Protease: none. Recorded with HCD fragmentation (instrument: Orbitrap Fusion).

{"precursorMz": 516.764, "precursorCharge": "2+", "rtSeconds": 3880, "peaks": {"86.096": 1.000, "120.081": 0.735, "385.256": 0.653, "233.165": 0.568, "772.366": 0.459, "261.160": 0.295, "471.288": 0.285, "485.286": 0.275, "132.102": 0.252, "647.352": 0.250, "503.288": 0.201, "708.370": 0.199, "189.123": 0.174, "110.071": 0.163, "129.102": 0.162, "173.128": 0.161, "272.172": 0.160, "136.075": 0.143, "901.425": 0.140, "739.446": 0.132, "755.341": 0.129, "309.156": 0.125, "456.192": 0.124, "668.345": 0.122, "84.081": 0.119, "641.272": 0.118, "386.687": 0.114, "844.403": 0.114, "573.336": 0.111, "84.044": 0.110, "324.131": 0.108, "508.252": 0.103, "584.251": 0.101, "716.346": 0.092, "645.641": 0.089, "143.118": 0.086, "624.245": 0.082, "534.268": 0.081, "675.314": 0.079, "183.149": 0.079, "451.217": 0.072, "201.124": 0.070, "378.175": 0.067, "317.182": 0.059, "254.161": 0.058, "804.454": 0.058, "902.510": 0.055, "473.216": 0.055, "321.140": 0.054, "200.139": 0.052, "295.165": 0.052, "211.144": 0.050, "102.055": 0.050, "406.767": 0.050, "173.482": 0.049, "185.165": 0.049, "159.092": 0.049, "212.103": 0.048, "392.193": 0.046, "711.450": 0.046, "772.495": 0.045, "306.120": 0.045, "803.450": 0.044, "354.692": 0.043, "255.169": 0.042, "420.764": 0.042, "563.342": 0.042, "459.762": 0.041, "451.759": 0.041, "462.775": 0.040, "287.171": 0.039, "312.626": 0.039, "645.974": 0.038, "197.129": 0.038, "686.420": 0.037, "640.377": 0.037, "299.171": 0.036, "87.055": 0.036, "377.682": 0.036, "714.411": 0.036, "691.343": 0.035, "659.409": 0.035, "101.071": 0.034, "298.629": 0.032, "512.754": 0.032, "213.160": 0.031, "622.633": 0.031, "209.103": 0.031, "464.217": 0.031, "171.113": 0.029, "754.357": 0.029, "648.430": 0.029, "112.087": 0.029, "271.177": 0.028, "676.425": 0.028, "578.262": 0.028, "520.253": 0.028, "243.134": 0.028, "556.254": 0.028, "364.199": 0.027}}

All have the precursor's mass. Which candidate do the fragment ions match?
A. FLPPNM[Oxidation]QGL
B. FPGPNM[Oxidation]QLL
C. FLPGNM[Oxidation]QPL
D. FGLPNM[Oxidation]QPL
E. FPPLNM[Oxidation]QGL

Select A (FLPPNM[Oxidation]QGL).

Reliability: 99%
Ion assignments: 84.044 -> imm. Q-NH3; 86.096 -> imm. L/I; 87.055 -> imm. N; 101.071 -> imm. Q; 120.081 -> imm. F; 132.102 -> y1; 171.113 -> y2-H2O; 189.123 -> y2; 233.165 -> a2; 261.160 -> b2; 299.171 -> y3-H2O; 309.156 -> PPN internal; 317.182 -> y3; 456.192 -> PPNM[Oxidation] internal; 464.217 -> y4; 508.252 -> p-NH3++; 578.262 -> y5; 584.251 -> PPNM[Oxidation]Q internal; 641.272 -> PPNM[Oxidation]QG internal; 675.314 -> y6; 708.370 -> y7-CH4SO; 716.346 -> b6; 755.341 -> y7-NH3; 772.366 -> y7; 844.403 -> b7; 901.425 -> b8